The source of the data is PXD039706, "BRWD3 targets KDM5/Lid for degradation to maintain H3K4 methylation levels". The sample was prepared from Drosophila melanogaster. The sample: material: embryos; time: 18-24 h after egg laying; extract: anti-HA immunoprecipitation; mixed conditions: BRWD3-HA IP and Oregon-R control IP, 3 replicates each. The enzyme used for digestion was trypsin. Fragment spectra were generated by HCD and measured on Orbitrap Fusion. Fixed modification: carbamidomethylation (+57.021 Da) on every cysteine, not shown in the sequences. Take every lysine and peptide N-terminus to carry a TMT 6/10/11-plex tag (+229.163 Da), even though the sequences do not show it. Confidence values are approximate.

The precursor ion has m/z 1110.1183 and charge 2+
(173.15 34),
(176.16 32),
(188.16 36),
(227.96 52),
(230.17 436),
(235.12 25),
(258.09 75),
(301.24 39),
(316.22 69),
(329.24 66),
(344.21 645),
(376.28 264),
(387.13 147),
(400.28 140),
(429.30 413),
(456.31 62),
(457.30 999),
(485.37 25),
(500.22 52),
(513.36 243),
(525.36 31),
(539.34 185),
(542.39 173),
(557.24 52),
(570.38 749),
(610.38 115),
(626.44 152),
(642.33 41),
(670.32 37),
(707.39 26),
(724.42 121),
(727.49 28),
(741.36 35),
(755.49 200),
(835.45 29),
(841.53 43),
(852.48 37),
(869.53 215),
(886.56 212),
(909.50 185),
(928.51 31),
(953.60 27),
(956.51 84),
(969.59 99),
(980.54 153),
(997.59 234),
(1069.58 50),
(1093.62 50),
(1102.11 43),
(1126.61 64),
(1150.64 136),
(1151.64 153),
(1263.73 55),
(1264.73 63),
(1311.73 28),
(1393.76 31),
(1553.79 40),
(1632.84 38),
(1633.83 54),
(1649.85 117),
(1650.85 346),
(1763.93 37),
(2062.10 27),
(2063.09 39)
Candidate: NLLPCELGLAGQNAYK
Confidence: 99%
PTMs: only the fixed ones | Chemical formula: C93[13C]8H165N23[15N]2O28S | Theoretical neutral mass: 2218.2186 Da | Precursor error: +1.6 ppm | Intensity explained: 69% | Bonds covered: 13 of 15 | Species: Drosophila melanogaster | Order not shown by the fragments: P4-E6
Assigned peaks:
376.28  y1
539.34  y2
610.38  y3
724.42  y4
852.48  y5
909.50  y6
980.54  y7
1093.62  y8
1150.64  y9
1263.73  y10
1649.85  y13
344.21  b1
457.30  b2
570.38  b3
956.51  b6
1069.58  b7
1126.61  b8
707.39  y4-NH3
835.45  y5-NH3
1632.84  y13-NH3
316.22  a1
429.30  a2
542.39  a3
928.51  a6
258.09  internal-PC
387.13  internal-PCE
500.22  internal-LPCE
557.24  internal-PCELG
670.32  internal-PCELGL
230.17  tag ion
1151.64  y9+i
1264.73  y10+i
1633.83  y13-NH3+i